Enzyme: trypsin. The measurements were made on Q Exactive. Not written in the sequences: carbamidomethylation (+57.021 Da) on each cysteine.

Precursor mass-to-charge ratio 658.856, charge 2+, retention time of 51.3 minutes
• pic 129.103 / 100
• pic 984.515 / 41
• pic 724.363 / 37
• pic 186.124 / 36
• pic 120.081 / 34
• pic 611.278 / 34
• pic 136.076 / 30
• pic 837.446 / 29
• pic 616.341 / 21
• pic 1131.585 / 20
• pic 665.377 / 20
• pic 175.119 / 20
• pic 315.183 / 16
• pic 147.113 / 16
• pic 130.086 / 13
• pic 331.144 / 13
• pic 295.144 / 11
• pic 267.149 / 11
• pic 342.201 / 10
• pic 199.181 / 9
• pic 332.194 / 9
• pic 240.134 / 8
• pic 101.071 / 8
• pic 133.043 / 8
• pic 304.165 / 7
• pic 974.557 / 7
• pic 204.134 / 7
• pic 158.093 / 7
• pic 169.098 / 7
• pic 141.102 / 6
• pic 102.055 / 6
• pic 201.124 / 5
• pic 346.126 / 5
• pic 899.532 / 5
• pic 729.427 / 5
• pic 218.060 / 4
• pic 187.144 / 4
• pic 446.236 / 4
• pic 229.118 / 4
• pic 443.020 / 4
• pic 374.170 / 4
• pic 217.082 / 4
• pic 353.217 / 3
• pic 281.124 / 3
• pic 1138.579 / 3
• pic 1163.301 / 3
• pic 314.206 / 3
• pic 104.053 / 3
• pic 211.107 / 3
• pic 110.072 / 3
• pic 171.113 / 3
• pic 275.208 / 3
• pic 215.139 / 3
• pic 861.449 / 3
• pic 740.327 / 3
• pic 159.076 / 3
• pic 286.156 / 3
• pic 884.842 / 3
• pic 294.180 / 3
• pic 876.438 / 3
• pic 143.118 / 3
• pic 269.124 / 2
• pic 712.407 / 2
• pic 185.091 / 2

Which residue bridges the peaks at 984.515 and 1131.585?
They sit 147.070 apart, and that matches phenylalanine (F) (residue mass 147.068).

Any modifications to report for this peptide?
No modifications to list.

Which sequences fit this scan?
GKFFLIGYSER
Confidence in the match: 99%

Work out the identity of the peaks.
175.119 → y1+
304.165 → y2+
611.278 → y5+
724.363 → y6+
837.446 → y7+
984.515 → y8+
1131.585 → y9+
186.124 → b2+
158.093 → y1-NH3+
374.170 → y3-NH3+
169.098 → b2-NH3+
315.183 → b3-H2O+
143.118 → IG-CO internal
171.113 → IG internal
217.082 → SE internal
267.149 → FF-CO internal
295.144 → FF internal
102.055 → imm. E
120.081 → imm. F
136.076 → imm. Y

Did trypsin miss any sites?
It contains 1, located after K2.

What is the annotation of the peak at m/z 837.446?
m/z 837.446 represents y7+, namely the last 7 residues (LIGYSER), charge 1+.

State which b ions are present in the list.
b2.

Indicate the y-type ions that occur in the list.
y1, y2, y5, y6, y7, y8 and y9.